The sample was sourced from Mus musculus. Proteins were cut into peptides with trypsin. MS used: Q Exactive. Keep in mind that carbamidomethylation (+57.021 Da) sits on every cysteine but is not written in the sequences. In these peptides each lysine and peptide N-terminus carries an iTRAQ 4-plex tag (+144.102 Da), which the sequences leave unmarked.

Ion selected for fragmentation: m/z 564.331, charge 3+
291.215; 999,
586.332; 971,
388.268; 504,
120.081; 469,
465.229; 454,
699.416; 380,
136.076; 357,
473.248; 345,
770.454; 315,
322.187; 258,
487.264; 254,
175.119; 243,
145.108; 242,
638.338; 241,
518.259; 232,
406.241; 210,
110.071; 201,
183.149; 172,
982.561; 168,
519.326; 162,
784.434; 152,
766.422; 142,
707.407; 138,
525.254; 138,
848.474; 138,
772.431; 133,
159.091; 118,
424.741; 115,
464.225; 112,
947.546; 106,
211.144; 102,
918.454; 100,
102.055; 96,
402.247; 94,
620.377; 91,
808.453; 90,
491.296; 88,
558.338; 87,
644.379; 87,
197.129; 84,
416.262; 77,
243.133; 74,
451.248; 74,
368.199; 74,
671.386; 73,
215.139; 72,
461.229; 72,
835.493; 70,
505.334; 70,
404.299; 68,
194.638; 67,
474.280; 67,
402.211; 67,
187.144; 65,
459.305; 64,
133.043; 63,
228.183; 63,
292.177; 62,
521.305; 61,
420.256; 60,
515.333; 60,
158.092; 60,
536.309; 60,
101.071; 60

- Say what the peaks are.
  {"imm(Q)": 101.071, "imm(E)": 102.055, "intact tag": 145.108, "y1": 291.215, "b2": 402.211, "y2": 406.241, "b3": 473.248, "y3": 519.326, "a4": 558.338, "b4": 586.332, "y4": 620.377, "b5": 699.416, "y5": 707.407, "b6": 770.454, "y6": 808.453}

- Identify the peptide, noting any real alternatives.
  EQAILALTSTLDK (prob. 0.99)

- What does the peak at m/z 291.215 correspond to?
  It is y1 at m/z 291.215: the last residue (K), charge 1+.

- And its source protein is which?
  Protein OS-9 (Os9, Q8K2C7), residues 492 to 504.

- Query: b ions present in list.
  b2, b3, b4, b5 and b6.